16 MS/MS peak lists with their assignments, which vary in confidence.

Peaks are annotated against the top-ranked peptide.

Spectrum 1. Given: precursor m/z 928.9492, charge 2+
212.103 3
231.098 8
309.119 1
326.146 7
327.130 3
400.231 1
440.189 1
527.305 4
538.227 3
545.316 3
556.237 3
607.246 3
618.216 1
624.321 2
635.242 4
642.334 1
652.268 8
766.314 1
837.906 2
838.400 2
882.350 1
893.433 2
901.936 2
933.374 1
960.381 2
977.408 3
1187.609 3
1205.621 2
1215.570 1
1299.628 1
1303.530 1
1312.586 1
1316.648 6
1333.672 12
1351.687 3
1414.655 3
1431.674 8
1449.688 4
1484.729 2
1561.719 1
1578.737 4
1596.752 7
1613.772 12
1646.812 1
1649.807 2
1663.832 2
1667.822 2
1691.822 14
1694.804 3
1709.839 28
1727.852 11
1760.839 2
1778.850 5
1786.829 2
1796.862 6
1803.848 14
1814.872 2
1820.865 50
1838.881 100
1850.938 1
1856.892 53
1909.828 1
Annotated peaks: y_10 = 1215.570; y_13 +RQN = 1613.772; b_3 +KDR = 400.231; b_5 +QN = 642.334; b_12 = 1449.688; b_13 +F = 1596.752; b_14 +L = 1709.839; y_11-17 = 1312.586; b_5-18 = 624.321; b_12-18 = 1431.674; b_13-18 = 1578.737; b_14-18 = 1691.822; precursor = 1856.892
Plausible peptides:
1) KDRQNRLGAKEDFLE and a calcium ion in place of two protons (+37.947 Da), position not fixed by the fragments, toss-up

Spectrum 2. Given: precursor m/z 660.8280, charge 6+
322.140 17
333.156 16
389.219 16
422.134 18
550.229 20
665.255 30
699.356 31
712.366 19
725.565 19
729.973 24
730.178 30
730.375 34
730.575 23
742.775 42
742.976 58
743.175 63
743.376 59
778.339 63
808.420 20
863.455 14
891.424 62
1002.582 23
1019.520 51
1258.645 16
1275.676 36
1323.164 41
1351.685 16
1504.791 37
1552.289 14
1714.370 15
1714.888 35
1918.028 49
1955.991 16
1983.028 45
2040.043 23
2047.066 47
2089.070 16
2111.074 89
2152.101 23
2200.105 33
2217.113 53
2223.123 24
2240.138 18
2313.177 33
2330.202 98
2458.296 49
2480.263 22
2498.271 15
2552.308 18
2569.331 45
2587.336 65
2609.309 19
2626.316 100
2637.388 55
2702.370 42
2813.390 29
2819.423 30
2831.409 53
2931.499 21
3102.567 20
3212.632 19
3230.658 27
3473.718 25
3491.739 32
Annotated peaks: y_3 +C[Carbamidomethyl]NE = 422.134; y_4 +K = 550.229; y_5 +D = 665.255; y_6 +L = 778.339; y_7 +I = 891.424; y_8 +K = 1019.520; y_10 +KQ = 1275.676; y_17 = 2089.070; y_18 +Q = 2217.113; y_19 +L = 2330.202; y_20 +K = 2458.296; y_21 +E = 2587.336; y_22 +D = 2702.370; y_22^2 = 1351.685; y_23 +E = 2831.409; y_26 +ATV = 3102.567; y_27 +K = 3230.658; y_29 +NM[Oxidation] = 3491.739; b_3 +SYA = 322.140; b_24 = 2813.390; y_10-17 = 1258.645; y_18-17 = 2200.105; y_19-17 = 2313.177; y_21-18 = 2569.331; y_27-18 = 3212.632; y_29-18 = 3473.718; AFN internal = 333.156
Plausible peptides:
1) SYAFNM[Oxidation]KATVEDEKLQGK[Trimethyl]INDEDKQKILDKC[Carbamidomethyl]NE, likely
2) SYAFNM[Oxidation]KATVEDEK[Trimethyl]LQGKINDEDKQKILDKC[Carbamidomethyl]NE, long shot

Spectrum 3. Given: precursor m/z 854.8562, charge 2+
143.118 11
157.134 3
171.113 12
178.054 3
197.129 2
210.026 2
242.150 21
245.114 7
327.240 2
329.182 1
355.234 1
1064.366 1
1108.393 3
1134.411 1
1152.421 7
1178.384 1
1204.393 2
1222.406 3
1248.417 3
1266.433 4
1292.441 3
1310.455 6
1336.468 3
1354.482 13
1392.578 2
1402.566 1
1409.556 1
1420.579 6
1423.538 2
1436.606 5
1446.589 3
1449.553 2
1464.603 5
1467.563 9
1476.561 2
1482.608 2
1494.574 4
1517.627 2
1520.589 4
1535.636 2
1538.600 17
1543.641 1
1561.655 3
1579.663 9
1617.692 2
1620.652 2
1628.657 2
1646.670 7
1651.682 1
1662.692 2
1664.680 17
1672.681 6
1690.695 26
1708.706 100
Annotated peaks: no ion series assigned
Plausible peptides: not identified

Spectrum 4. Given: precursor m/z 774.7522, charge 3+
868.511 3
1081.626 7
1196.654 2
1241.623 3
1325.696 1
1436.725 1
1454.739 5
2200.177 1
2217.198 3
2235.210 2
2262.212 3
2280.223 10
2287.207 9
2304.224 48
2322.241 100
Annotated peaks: y_9 = 1081.626; y_10 +D = 1196.654; y_11 +E = 1325.696; y_12 +E = 1454.739; b_7 = 868.511; b_10 +EED = 1241.623; b_18 = 2217.198; y_12-18 = 1436.725; b_18-17 = 2200.177; precursor = 2322.241
Plausible peptides:
1) ARIRQKDEEDKARFRGIFS, very likely

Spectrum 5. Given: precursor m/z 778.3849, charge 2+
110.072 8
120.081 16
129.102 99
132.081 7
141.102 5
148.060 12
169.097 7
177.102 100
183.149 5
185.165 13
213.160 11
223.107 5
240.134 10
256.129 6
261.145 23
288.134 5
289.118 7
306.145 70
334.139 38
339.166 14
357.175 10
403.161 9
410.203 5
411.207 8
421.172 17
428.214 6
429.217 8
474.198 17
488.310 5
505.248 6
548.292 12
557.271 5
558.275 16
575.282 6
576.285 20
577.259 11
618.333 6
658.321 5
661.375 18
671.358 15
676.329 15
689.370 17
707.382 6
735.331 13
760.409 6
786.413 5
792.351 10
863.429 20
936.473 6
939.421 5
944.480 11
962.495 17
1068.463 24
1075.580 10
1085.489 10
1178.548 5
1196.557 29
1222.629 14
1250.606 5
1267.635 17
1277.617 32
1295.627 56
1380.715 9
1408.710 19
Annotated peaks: y_1 +E = 148.060; y_2 +L = 261.145; y_4 +KV = 488.310; y_8 = 936.473; y_11 +SAK = 1222.629; b_2 +FE[Carbamidomethyl] = 334.139; b_3 +S = 421.172; b_6^2 +AKG = 339.166; b_7 +D = 792.351; b_8 +F = 939.421; b_9 +E = 1068.463; b_10 +K = 1196.557; b_11 +V = 1295.627; b_12 +L = 1408.710; b_3-18 = 403.161; b_4-18 = 474.198; b_10-18 = 1178.548; b_11-18 = 1277.617; a_2 = 306.145; a_11 = 1267.635; a_12 = 1380.715; VL-28 internal = 185.165; VL internal = 213.160; immonium F = 120.081
Plausible peptides:
1) FE[Carbamidomethyl]SAKGDFEKVLE, toss-up
2) [Carbamidomethyl]-FESAKGDFEKVLE, long shot

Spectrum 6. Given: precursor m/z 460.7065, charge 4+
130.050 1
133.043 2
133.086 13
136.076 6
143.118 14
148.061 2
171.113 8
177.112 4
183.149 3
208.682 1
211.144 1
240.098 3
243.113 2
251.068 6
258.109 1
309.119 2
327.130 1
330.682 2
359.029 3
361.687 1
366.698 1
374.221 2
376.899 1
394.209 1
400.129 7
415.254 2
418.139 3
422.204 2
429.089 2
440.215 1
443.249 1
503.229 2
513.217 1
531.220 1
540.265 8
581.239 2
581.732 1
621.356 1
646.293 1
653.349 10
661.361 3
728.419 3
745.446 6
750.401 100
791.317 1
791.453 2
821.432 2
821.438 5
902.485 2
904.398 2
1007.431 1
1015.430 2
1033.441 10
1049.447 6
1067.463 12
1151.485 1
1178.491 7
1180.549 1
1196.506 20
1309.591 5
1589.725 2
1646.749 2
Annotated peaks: y_9 = 1033.441; y_10 +Y = 1196.506; y_11 +L = 1309.591; b_2 +EQ = 258.109; b_3 +C[Carbamidomethyl] = 418.139; b_4 +I = 531.220; y_9-18 = 1015.430; y_10-18 = 1178.491; y_11-18^2 = 646.293; b_2-18 = 240.098; b_3-18 = 400.129; b_4-18 = 513.217; a_4 = 503.229; immonium C(cam) = 133.043; immonium Y = 136.076
Plausible peptides:
1) EQC[Carbamidomethyl]ILYLGPRYGFGE, carrying a calcium ion in place of two protons (+37.947 Da) at an undetermined site, toss-up

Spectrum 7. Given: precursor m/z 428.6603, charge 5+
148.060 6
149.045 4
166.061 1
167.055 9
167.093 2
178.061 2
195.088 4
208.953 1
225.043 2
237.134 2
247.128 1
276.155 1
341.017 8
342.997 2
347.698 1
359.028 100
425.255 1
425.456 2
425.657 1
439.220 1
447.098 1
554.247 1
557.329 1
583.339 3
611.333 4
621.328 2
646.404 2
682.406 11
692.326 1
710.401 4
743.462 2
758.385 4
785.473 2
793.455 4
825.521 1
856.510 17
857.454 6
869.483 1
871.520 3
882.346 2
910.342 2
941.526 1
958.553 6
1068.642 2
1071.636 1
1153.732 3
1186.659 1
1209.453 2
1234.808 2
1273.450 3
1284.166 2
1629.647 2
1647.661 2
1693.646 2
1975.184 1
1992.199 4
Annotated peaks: y_6 = 743.462; y_7 +Q = 871.520; y_8 +S = 958.553; y_9 +I = 1071.636; y_10 +D = 1186.659; y_16 = 1992.199; b_6 = 825.521; b_8 +KD = 1068.642; y_8-17 = 941.526; y_16-17 = 1975.184; precursor-17^5 = 425.255; precursor-17^5 13C = 425.456; precursor-17^5 13C2 = 425.657
Plausible peptides:
1) FKRKHKKDISQNKRAVR, very likely

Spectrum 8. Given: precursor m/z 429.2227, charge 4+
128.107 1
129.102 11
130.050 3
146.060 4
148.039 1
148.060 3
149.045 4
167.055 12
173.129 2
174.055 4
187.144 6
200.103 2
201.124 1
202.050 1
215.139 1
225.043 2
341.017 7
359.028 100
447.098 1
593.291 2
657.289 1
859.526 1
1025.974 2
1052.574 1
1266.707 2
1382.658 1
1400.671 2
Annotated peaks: y_1 +E = 148.060; y_11 = 1400.671; b_2 +VT = 201.124; y_1-18 = 130.050; y_11-18 = 1382.658; a_2 = 173.129
Plausible peptides:
1) VTLKSFEKAKESW[Dioxidation]E, long shot

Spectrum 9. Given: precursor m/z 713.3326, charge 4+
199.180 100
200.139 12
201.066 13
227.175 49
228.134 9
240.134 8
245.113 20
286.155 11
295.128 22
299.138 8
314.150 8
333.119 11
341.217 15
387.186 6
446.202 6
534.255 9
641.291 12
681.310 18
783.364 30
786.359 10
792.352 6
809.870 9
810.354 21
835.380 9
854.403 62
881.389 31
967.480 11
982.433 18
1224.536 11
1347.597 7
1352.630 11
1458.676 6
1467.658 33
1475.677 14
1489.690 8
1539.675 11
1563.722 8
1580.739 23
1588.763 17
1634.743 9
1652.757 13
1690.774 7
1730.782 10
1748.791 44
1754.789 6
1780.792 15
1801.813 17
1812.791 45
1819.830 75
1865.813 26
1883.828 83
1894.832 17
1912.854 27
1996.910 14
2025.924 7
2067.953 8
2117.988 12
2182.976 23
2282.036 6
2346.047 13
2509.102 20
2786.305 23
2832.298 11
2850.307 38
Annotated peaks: y_2 +PE = 245.113; y_13 = 1539.675; y_14 +L = 1652.757; y_15 +C[Carbamidomethyl] = 1812.791; y_16 +A = 1883.828; y_17 +I = 1996.910; y_18 +A = 2067.953; y_19 +D = 2182.976; y_20 +Y = 2346.047; y_21 +Y = 2509.102; b_7 = 783.364; b_8 +A = 854.403; b_9 +I = 967.480; y_13-64 = 1475.677; y_14-64 = 1588.763; y_14-18 = 1634.743; y_15-64 = 1748.791; y_16-64 = 1819.830; y_16-18 = 1865.813; y_20-64 = 2282.036; precursor = 2850.307
Plausible peptides:
1) AAAKYYDAIAC[Carbamidomethyl]LKNLQM[Oxidation]KEQPGSPE with a calcium ion in place of two protons (+37.947 Da) (unlocalised), long shot
2) AAAKYYDAIAC[Carbamidomethyl]LKNLQMKEQP[Oxidation]GSPE with a calcium ion in place of two protons (+37.947 Da) (unlocalised), long shot

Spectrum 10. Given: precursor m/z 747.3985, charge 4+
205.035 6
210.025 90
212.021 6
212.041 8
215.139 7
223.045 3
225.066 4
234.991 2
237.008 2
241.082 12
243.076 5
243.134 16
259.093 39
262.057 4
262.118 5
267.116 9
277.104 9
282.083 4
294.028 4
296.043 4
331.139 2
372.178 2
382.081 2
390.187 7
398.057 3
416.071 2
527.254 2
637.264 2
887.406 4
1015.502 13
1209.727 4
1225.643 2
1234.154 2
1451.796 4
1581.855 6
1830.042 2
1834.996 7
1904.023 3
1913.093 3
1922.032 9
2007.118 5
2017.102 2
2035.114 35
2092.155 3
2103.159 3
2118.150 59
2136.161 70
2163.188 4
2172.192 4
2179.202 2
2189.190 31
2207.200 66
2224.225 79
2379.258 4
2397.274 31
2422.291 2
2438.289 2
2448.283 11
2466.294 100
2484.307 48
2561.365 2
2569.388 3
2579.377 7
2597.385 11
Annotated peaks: y_2 +EE = 277.104; y_3 +L = 390.187; b_5 = 637.264; b_7 +LH = 887.406; b_8 +K = 1015.502; b_10 +PL = 1225.643; b_13 +SLR = 1581.855; b_16 +PGV = 1834.996; b_17 +S = 1922.032; b_18 +L = 2035.114; b_19 +T = 2136.161; b_20 +A = 2207.200; b_21 +W[Trp->Kynurenin] = 2397.274; b_22 +S = 2484.307; b_23 +I = 2597.385; y_2-18 = 259.093; y_3-18 = 372.178; b_17-18 = 1904.023; b_18-18 = 2017.102; b_19-18 = 2118.150; b_20-18 = 2189.190; b_21-18 = 2379.258; b_22-18 = 2466.294; b_23-18 = 2579.377; a_2 = 267.116; a_18 = 2007.118; a_20 = 2179.202; a_23 = 2569.388; LT internal = 215.139; LE internal = 243.134; AW[Trp->Kynurenin] internal = 262.118
Plausible peptides:
1) MYDNILHKPLSLRPGVSLTAW[Trp->Kynurenin]SILEE, very likely

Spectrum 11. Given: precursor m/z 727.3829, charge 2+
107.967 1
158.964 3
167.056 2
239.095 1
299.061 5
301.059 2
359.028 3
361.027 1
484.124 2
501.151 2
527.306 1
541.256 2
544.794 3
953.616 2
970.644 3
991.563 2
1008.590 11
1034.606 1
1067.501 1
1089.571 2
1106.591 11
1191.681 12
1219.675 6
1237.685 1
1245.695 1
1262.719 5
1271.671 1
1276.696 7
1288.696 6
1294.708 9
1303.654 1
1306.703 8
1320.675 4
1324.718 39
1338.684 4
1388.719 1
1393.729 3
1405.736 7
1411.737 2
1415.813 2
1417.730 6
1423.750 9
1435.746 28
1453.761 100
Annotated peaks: y_4 = 501.151; b_7 = 953.616; b_8 +D[Cation:Ca] = 1106.591; b_9 +I = 1219.675; b_10 +S = 1306.703; b_8-17 = 1089.571; b_8-18^2 = 544.794; b_10-18 = 1288.696; a_9 = 1191.681; precursor = 1453.761
Plausible peptides:
1) FKRKHKKDISE + a calcium ion in place of two protons (+37.947 Da) (site open), toss-up

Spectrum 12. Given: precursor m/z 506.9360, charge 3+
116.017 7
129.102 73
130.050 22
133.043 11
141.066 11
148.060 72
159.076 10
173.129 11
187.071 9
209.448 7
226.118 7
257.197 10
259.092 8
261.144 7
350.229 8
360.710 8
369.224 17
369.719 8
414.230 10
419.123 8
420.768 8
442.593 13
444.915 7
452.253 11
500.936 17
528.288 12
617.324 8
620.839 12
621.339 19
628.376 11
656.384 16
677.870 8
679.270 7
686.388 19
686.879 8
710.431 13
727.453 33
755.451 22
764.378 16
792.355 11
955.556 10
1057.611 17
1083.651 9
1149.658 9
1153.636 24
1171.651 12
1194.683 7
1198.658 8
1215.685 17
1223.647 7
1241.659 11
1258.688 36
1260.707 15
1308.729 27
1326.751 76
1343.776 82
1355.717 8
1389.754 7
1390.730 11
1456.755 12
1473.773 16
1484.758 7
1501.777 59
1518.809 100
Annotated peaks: y_1 +E = 148.060; y_5 = 679.270; y_6 +L = 792.355; y_10^3 = 444.915; b_2 +AD = 187.071; b_5 +KKK[Carbamidomethyl] = 628.376; b_7^2 +VL = 420.768; b_8 +D = 955.556; b_9 +K = 1083.651; y_1-18 = 130.050; y_2-17 = 259.092; y_3-17 = 419.123; a_2 = 159.076; precursor-18^3 = 500.936; immonium C(cam) = 133.043
Plausible peptides:
1) ADKKK[Carbamidomethyl]VLDKC[Carbamidomethyl]QE, long shot
2) ADKK[Carbamidomethyl]KVLDKC[Carbamidomethyl]QE, long shot
3) ADK[Carbamidomethyl]KKVLDKC[Carbamidomethyl]QE, long shot

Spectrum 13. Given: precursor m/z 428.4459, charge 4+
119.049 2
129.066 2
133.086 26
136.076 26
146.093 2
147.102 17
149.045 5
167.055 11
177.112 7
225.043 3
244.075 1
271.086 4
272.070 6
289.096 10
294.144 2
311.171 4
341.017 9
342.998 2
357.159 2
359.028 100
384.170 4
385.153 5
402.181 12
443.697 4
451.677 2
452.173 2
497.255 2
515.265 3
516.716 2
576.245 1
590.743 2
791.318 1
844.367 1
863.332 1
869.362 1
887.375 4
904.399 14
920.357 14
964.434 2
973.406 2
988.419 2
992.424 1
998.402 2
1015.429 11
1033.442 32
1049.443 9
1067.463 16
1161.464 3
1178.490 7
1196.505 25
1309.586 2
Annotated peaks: y_7 = 863.332; y_8 +G = 920.357; y_9 +L = 1033.442; y_10 +Y = 1196.505; y_11 +L = 1309.586; b_2 +QC[Carbamidomethyl] = 289.096; b_3 +I = 402.181; b_4 +L = 515.265; y_8-18^2 = 451.677; y_8-17^2 = 452.173; y_9-18 = 1015.429; y_10-18 = 1178.490; b_2-18 = 271.086; b_2-17 = 272.070; b_3-18 = 384.170; b_3-17 = 385.153; b_4-18 = 497.255; immonium Y = 136.076
Plausible peptides:
1) QC[Carbamidomethyl]ILYLGPRYGFGE and a calcium ion in place of two protons (+37.947 Da), position not fixed by the fragments, toss-up

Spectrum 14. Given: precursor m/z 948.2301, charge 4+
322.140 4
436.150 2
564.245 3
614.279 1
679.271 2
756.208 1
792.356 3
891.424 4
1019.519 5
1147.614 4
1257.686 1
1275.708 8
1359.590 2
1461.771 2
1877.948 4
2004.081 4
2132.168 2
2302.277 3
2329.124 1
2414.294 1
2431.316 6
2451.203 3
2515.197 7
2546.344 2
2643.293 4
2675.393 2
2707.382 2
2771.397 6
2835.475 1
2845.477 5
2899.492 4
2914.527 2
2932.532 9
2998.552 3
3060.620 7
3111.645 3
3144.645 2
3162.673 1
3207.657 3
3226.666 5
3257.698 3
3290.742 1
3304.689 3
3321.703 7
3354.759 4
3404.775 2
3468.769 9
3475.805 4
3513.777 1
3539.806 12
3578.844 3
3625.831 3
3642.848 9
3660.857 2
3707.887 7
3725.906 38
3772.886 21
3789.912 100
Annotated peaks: y_3 +C[Carbamidomethyl]QE = 436.150; y_4 +K = 564.245; y_5 +D = 679.271; y_6 +L = 792.356; y_7 +V = 891.424; y_8 +K = 1019.519; y_9 +K = 1147.614; y_10 +K = 1275.708; y_12 +AD = 1461.771; y_17 = 2004.081; y_18 +K = 2132.168; y_20 +GL = 2302.277; y_21 +E = 2431.316; y_22 +D = 2546.344; y_23 +E = 2675.393; y_25 +AV = 2845.477; y_26 +S = 2932.532; y_27 +K = 3060.620; y_28 +M[Oxidation] = 3207.657; y_29 +N = 3321.703; y_30 +F = 3468.769; y_31 +A = 3539.806; b_3 +SYA = 322.140; b_12 = 1359.590; b_21 = 2329.124; b_23 +AD = 2515.197; b_24 +K = 2643.293; b_25 +K = 2771.397; b_26 +K = 2899.492; b_27 +V = 2998.552; b_28 +L = 3111.645; b_29 +D = 3226.666; b_30 +K = 3354.759; b_32 +C[Carbamidomethyl]Q = 3642.848; y_10-18 = 1257.686; y_21-17 = 2414.294; y_26-18 = 2914.527; y_29-64 = 3257.698; y_29-17 = 3304.689; y_30-64 = 3404.775; y_31-64 = 3475.805; b_23-64 = 2451.203; b_25-64 = 2707.382; b_26-64 = 2835.475; b_29-64 = 3162.673; b_30-64 = 3290.742; b_32-64 = 3578.844; b_32-17 = 3625.831; precursor = 3789.912
Plausible peptides:
1) SYAFNM[Oxidation]KSAVEDEGLKGK[Dimethyl]ISEADKKKVLDKC[Carbamidomethyl]QE, likely
2) SYAFNM[Oxidation]KSAVEDEGLK[Dimethyl]GKISEADKKKVLDKC[Carbamidomethyl]QE, long shot

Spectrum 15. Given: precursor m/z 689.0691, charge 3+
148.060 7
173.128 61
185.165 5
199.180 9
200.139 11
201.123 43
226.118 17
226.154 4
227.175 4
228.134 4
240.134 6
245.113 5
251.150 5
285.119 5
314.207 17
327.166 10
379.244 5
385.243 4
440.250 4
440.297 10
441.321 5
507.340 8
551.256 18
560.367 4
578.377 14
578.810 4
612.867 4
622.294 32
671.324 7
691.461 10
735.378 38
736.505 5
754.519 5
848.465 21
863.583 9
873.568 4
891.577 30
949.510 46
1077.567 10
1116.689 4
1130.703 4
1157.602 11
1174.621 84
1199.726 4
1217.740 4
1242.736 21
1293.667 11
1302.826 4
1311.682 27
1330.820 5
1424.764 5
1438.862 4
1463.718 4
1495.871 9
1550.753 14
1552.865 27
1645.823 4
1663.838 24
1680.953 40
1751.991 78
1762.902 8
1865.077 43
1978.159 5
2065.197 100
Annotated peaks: y_1 +E = 148.060; y_4 +GW[Trp->Kynurenin]R = 551.256; y_5 +A = 622.294; y_6 +I = 735.378; y_7 +I = 848.465; y_8 +T = 949.510; y_9 +Q = 1077.567; y_10 +P = 1174.621; y_11 +H = 1311.682; y_12 +I = 1424.764; y_13 +K = 1552.865; y_14 +K = 1680.953; y_15 +A = 1751.991; y_16 +I = 1865.077; y_17 +L = 1978.159; b_2 +SL = 201.123; b_3 +I = 314.207; b_4 +A = 385.243; b_7 +KKI = 754.519; b_8 +H = 891.577; b_10 +PQ = 1116.689; b_11 +T = 1217.740; b_12 +I = 1330.820; y_10-17 = 1157.602; y_10-18^2 = 578.810; y_11-18 = 1293.667; b_7-18 = 736.505; b_8-18 = 873.568; b_11-18 = 1199.726; a_2 = 173.128; a_8 = 863.583; a_12 = 1302.826; precursor = 2065.197; LI-28 internal = 199.180; AK internal = 200.139; PQ internal = 226.118; LI internal = 227.175; IH internal = 251.150; PQT internal = 327.166; KIH internal = 379.244; PQTI internal = 440.250; IAKK internal = 441.321; KKIH internal = 507.340
Plausible peptides:
1) SLIAKKIHPQTIIAGW[Trp->Kynurenin]RE, very likely

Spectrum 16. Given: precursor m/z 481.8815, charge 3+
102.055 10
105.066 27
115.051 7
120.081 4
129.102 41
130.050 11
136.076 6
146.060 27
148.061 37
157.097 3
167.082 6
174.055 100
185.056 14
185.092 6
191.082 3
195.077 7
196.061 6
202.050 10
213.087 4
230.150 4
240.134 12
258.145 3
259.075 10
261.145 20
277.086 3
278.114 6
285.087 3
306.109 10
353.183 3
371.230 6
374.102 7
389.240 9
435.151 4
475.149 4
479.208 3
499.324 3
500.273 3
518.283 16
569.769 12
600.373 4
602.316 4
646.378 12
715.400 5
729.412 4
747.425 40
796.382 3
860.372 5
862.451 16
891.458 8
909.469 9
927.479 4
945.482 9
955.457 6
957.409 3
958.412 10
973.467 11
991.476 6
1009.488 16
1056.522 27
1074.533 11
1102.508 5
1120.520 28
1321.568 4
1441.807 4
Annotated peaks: y_1 +E = 148.061; y_2 +L = 261.145; y_3 +K = 389.240; y_4 +E = 518.283; y_5 +K = 646.378; y_6 +T = 747.425; y_7 +D = 862.451; y_8 +M[Oxidation] = 1009.488; y_9^2 +E = 569.769; b_2 +SW[Dioxidation] = 306.109; b_3 +E = 435.151; y_1-18 = 130.050; y_3-18 = 371.230; y_4-18 = 500.273; y_6-18 = 729.412; y_8-18 = 991.476; y_9-64 = 1074.533; y_9-18 = 1120.520; a_2 = 278.114; KEKL internal = 499.324; immonium E = 102.055
Plausible peptides:
1) SW[Dioxidation]EM[Oxidation]DTKEKLE, very likely

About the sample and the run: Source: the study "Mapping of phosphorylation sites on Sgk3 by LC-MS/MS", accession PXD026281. Organism(s): Homo sapiens. The protein sample was treated with Glu-C for digestion. Mass spectrometer: Q Exactive. Where isotope peaks gave a fragment's charge, it was converted to its singly charged m/z.